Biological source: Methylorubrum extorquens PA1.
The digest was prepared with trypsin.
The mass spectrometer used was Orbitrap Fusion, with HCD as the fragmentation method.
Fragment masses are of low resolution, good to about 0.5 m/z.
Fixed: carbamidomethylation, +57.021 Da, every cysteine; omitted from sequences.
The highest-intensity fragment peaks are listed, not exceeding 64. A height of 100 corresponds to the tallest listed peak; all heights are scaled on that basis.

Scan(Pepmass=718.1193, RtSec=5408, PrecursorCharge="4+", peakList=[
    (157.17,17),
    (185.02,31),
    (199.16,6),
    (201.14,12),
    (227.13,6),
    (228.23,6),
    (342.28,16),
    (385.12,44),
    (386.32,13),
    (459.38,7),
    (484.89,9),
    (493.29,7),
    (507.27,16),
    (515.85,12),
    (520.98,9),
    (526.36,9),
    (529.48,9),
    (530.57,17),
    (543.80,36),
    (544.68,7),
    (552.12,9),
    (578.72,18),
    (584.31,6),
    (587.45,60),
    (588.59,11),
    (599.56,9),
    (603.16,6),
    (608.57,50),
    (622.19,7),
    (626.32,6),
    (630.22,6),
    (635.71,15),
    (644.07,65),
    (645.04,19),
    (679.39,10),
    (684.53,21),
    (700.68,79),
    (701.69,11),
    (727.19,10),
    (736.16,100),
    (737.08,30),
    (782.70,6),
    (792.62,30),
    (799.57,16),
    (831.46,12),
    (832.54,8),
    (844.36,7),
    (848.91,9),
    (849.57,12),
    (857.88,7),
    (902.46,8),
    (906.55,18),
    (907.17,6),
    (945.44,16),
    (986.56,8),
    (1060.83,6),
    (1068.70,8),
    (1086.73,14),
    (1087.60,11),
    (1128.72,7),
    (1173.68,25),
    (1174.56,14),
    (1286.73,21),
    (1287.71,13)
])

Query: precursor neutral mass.
(m/z − 1.00728) × 4 = 2868.448 Da.

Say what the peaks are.
385.12 is y3 +PIR, 684.53 is y6 +NGK, 799.57 is y7 +D, 493.29 is y8++ +W, 1086.73 is y9 +T, 543.80 is y9++, 608.57 is y10++ +E, 848.91 is y15++, 906.55 is y16++ +D, 857.88 is y22+++, 185.02 is b2 +IA, 587.45 is b5 +DRM, 831.46 is b7 +ED, 945.44 is b8 +N, 1173.68 is b10 +LD, 157.17 is a2 or y1-H2O, 644.07 is b11++ or y11++, 700.68 is y12++ or b12++, 727.19 is b13-H2O++ or y13-H2O++, 736.16 is y13++ or b13++, 792.62 is y14++ or b14++, 1286.73 is y11 or b11, 386.32 is y3 13C, 588.59 is b5 13C, 832.54 is b7 13C, 1087.60 is y9 13C, 1174.56 is b10 13C

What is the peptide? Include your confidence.
IADRMEDNLDLIALAETWDNGKPIR (confidence 99%)

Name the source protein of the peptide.
Aldehyde dehydrogenase (aldA, A0A1S1P1Q5), residues 88 to 112.

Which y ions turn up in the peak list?
y3, y6, y7, y8, y9, y10, y15, y16 and y22.